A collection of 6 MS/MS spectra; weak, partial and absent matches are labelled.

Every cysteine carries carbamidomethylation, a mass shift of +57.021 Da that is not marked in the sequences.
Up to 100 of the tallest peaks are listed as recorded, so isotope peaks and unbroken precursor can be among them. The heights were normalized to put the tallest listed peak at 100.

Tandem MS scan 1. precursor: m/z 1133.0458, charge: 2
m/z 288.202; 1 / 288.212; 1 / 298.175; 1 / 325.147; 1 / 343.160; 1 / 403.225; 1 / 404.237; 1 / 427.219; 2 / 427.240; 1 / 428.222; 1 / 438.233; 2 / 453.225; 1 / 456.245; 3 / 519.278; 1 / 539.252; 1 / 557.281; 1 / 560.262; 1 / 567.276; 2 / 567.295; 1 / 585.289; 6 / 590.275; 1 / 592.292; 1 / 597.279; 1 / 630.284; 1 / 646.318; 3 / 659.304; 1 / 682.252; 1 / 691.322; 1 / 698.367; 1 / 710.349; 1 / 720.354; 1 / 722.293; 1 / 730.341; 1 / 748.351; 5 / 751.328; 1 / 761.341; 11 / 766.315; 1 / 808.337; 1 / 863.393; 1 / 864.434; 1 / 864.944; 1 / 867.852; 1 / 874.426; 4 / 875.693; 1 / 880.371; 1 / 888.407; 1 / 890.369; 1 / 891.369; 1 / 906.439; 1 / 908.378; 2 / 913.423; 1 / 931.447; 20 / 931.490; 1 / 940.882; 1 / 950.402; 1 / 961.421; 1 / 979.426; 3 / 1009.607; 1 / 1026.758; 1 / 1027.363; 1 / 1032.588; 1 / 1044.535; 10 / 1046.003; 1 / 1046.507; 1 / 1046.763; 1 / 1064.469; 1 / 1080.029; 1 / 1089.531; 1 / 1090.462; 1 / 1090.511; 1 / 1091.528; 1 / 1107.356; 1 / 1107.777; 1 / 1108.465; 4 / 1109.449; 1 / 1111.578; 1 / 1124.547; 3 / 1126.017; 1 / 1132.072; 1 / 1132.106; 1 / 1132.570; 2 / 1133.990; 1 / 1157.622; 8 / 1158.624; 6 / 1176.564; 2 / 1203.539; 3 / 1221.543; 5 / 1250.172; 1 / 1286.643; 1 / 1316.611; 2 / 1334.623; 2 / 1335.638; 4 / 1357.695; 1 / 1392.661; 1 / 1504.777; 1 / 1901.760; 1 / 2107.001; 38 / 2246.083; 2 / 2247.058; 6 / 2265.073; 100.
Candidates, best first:
* SAPSLEYCAELLGLDQDDLR (99%)
Modifications: only the fixed ones | Formula: C96H153N25O36S | Error: +6.2 ppm | Share of listed intensity explained: 83% | Cleavages seen: 16 of 19 | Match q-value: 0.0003
Fragment assignments: 288.202 [y2]; 298.175 [int. PSL]; 325.147 [b4-H2O]; 343.160 [b4]; 403.225 [y3]; 427.219 [int. PSLE]; 428.222 [int. PSLE isotope]; 438.233 [b5-H2O]; 456.245 [b5]; 567.276 [b6-H2O]; 585.289 [b6]; 646.318 [y5]; 720.354 [a7]; 730.341 [b7-H2O]; 748.351 [b7]; 761.341 [y6]; 874.426 [y7]; 890.369 [b8-H2O]; 891.369 [b8-H2O isotope]; 908.378 [b8]; 913.423 [y8-H2O]; 931.447 [y8]; 961.421 [b9-H2O]; 979.426 [b9]; 1044.535 [y9]; 1089.531 [y19^2+]; 1090.462 [b10-H2O]; 1108.465 [b10]; 1157.622 [y10]; 1158.624 [y10 isotope]; 1203.539 [b11-H2O]; 1221.543 [b11]; 1286.643 [y11]; 1316.611 [b12-H2O]; 1334.623 [b12]; 1357.695 [y12]; 2107.001 [y18]; 2265.073 [precursor]

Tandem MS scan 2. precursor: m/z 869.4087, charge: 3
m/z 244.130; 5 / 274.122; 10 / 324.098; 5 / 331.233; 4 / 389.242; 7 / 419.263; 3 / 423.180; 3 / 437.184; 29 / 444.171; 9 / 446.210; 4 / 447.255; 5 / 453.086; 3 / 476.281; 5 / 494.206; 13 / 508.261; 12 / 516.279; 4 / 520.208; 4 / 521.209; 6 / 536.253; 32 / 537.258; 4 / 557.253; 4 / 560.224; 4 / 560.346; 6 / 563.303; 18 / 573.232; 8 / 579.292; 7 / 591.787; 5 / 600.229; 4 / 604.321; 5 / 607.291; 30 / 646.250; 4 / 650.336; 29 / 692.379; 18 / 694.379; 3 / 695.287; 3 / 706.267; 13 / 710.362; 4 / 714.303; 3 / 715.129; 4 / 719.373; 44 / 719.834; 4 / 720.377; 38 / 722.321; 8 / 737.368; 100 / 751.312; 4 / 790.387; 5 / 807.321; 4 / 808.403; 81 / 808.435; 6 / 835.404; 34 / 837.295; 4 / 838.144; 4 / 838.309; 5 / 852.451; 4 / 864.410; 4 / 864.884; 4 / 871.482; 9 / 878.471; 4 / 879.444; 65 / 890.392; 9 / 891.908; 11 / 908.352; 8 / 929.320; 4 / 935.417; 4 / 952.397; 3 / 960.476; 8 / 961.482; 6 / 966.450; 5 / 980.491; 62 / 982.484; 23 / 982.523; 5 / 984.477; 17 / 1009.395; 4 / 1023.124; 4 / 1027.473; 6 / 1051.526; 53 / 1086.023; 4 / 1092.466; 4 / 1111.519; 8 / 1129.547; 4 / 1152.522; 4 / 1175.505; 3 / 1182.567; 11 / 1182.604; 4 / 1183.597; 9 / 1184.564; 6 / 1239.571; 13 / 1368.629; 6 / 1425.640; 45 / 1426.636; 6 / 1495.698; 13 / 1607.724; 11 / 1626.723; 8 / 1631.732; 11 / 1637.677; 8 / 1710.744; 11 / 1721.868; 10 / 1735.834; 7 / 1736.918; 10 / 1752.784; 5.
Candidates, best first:
* LCYVALDFEQEM(+15.99)VTAAASSSLER (90%)
Modifications: oxidation on M12 | Formula: C111H176N28O40S2 | Error: +0.1 ppm | Share of listed intensity explained: 20% | Cleavages seen: 9 of 22 | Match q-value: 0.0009
Fragment assignments: 244.130 [y4-NH3^2+]; 274.122 [b2]; 437.184 [b3]; 508.261 [a4]; 536.253 [b4]; 537.258 [b4 isotope]; 579.292 [a5]; 607.291 [b5]; 835.404 [b7]; 935.417 [y17-NH3^2+]; 982.484 [b8]; 1027.473 [y19-NH3^2+]; 1111.519 [b9]; 1239.571 [b10]; 1368.629 [b11]; 1495.698 [y14]; 1607.724 [y15-NH3]

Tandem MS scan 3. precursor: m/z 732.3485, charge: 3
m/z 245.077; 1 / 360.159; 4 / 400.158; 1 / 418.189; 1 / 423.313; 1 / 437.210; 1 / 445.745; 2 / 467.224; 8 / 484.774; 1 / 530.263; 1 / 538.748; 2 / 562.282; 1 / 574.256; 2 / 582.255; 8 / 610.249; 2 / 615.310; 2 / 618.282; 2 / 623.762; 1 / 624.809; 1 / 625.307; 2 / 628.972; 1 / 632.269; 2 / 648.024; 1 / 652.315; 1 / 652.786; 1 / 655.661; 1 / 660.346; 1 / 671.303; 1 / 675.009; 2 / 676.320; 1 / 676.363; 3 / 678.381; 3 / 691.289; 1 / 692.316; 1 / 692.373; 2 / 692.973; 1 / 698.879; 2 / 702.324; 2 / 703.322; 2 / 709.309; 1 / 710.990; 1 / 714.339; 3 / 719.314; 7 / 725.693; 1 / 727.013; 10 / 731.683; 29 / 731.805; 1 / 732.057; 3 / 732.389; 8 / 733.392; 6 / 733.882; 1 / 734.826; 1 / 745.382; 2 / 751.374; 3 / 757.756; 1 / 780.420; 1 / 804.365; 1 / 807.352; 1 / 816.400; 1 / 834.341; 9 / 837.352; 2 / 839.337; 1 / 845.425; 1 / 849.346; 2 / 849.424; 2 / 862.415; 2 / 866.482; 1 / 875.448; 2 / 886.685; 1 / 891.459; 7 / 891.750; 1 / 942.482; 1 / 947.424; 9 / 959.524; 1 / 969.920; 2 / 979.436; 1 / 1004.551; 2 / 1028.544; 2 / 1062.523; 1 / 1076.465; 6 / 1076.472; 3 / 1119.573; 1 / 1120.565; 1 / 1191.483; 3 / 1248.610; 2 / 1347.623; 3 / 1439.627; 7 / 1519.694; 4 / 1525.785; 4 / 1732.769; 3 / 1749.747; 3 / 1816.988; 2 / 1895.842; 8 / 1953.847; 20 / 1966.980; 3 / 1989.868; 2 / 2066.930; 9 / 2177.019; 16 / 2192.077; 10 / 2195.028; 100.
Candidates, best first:
* KLGFTESQIDEIDHDYER (99%)
Modifications: none | Formula: C95H143N25O35 | Error: +2.7 ppm | Share of listed intensity explained: 50% | Cleavages seen: 12 of 17 | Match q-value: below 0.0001
Fragment assignments: 360.159 [y5^2+]; 467.224 [y3]; 582.255 [y4]; 624.809 [b11^2+]; 652.786 [y10^2+]; 676.363 [b6]; 719.314 [y5]; 745.382 [b7-H2O]; 834.341 [y6]; 891.459 [b8]; 947.424 [y7]; 1004.551 [b9]; 1076.465 [y8]; 1119.573 [b10]; 1191.483 [y9]; 1248.610 [b11]; 1519.694 [y12]; 1749.747 [y14]; 1953.847 [y16]; 2066.930 [y17]; 2195.028 [precursor]

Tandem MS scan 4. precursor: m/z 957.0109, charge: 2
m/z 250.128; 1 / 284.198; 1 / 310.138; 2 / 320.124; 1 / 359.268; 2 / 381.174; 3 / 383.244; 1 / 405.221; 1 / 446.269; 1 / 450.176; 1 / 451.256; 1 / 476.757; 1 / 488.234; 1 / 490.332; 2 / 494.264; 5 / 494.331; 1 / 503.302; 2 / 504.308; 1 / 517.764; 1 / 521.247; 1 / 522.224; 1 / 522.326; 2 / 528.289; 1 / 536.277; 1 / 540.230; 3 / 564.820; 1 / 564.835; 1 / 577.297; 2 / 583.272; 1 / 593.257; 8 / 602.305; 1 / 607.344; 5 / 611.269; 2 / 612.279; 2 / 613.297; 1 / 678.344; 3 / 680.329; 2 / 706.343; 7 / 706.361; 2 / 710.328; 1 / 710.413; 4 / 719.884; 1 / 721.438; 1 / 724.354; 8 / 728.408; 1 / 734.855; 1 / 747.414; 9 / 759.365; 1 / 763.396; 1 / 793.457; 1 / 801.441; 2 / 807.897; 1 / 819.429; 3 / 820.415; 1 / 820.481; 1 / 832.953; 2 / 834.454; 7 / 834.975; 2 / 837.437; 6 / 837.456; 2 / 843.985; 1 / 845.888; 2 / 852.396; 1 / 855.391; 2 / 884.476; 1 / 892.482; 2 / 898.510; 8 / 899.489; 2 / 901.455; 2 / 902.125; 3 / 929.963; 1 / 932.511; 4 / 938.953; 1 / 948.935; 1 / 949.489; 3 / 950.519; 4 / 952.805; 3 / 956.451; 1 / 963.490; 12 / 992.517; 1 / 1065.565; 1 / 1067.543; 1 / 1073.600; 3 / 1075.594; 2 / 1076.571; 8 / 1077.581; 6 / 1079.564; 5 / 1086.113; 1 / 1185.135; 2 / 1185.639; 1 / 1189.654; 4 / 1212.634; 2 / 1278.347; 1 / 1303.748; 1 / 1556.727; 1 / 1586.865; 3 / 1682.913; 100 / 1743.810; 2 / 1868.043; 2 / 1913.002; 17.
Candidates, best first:
* ETPPDALILESPFTNIR (99%)
Modifications: none | Formula: C86H137N21O28 | Error: +6.8 ppm | Share of listed intensity explained: 66% | Cleavages seen: 9 of 16 | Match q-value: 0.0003
Fragment assignments: 310.138 [b3-H2O]; 381.174 [int. PPDA]; 494.264 [int. PPDAL]; 522.224 [b5-H2O]; 540.230 [b5]; 583.272 [a6]; 593.257 [b6-H2O]; 607.344 [int. PPDALI]; 611.269 [b6]; 706.343 [b7-H2O]; 724.354 [b7]; 747.414 [y6]; 819.429 [b8-H2O]; 832.953 [y15-H2O^2+]; 834.454 [y7]; 837.437 [b8]; 892.482 [y16^2+]; 932.511 [b9-H2O]; 950.519 [b9]; 963.490 [y8]; 1076.571 [y9]; 1077.581 [y9 isotope]; 1079.564 [b10]; 1189.654 [y10]; 1682.913 [y15]; 1913.002 [precursor]

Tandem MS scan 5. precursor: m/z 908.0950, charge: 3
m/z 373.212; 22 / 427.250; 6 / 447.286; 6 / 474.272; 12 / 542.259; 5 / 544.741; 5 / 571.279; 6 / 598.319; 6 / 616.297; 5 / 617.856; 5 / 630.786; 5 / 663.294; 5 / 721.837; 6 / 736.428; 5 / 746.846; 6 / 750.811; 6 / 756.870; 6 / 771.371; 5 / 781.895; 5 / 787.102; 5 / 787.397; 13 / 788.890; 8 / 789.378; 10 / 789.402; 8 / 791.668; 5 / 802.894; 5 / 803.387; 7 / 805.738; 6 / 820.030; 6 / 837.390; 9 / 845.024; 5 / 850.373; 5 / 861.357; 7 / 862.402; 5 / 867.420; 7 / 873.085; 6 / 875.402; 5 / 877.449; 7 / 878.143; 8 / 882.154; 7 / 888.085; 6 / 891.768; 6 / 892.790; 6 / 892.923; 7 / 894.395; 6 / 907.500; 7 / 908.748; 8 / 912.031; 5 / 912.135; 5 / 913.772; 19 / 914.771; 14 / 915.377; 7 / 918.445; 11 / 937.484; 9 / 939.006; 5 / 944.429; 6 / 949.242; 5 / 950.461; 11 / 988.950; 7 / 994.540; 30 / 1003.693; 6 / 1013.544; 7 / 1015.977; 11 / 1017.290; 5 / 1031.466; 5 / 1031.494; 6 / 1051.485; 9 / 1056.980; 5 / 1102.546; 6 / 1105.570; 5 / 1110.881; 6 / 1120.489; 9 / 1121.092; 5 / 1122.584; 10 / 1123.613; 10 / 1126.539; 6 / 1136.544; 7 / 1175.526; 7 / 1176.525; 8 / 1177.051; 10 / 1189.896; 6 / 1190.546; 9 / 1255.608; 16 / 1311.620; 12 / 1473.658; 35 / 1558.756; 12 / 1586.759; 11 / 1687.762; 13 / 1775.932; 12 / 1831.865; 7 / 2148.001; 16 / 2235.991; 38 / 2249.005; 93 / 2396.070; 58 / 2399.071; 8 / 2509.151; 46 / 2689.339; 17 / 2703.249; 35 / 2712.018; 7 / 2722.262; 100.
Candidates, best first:
* VNLFTDFDKYM(+15.99)TISDEWDIPEK (90%)
Modifications: oxidation on M11 | Formula: C124H180N26O41S | Error: +4.1 ppm | Share of listed intensity explained: 37% | Cleavages seen: 8 of 21 | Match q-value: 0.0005
Fragment assignments: 373.212 [y3]; 474.272 [b4]; 616.297 [y10^2+]; 787.397 [y6]; 802.894 [b13^2+]; 837.390 [b14-H2O^2+]; 1031.466 [y8]; 1175.526 [b19^2+]; 1473.658 [b12-H2O]; 1586.759 [b13-H2O]; 2249.005 [y18]; 2396.070 [y19]; 2509.151 [y20]; 2722.262 [precursor]

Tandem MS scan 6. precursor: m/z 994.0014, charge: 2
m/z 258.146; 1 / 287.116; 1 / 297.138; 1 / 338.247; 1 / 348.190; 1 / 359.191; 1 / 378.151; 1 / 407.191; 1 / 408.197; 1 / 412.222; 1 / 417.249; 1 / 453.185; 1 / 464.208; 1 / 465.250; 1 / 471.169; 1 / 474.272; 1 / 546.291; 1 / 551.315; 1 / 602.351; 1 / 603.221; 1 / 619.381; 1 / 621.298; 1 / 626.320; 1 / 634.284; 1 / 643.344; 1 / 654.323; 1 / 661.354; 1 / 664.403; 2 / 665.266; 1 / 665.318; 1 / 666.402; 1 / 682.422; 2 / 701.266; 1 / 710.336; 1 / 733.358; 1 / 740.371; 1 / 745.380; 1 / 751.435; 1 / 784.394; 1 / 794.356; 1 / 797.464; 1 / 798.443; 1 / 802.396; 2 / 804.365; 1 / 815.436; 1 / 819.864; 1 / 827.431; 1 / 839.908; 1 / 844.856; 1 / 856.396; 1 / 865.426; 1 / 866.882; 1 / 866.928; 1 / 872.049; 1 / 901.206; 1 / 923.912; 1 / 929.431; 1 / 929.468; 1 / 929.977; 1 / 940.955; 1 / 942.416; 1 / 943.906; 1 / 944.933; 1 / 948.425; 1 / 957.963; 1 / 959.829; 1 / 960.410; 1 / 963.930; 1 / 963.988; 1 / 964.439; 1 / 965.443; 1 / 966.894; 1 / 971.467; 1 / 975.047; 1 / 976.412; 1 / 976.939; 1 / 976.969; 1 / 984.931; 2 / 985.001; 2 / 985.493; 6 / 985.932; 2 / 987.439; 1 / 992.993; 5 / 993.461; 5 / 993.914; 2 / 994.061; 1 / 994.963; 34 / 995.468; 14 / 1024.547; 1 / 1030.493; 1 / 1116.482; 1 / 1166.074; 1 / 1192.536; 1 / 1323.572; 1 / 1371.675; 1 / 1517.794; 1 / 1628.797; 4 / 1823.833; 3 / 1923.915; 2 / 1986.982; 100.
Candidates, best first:
* EKTPLIDLCDGQAEQAAK (60%)
* something else (40%)
Fragment assignments: 258.146 [b2]; 359.191 [b3]; 417.249 [y4]; 546.291 [y5]; 551.315 [b5-H2O]; 664.403 [b6-H2O]; 682.422 [b6]; 745.380 [y7]; 784.394 [y8-H2O]; 802.396 [y8]; 865.426 [y16^2+]; 929.468 [y17^2+]; 929.977 [y17^2+ isotope]; 985.001 [precursor-H2O^2+]; 985.493 [precursor-NH3^2+]; 1628.797 [y15]; 1823.833 [b17-NH3]; 1986.982 [precursor]

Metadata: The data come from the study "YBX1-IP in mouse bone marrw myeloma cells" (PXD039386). The sample comes from Mus musculus. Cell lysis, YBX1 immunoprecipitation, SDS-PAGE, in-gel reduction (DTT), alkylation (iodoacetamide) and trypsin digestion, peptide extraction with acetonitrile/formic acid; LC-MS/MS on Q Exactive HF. Sample conditions: material: bone marrow myeloma cells; treatment: immunoprecipitation with anti-YBX1 antibody; extract: YBX1 immunoprecipitate, in-gel trypsin digest. Enzyme: trypsin. For these measurements the instrument was Q Exactive HF and fragmentation was done by CID.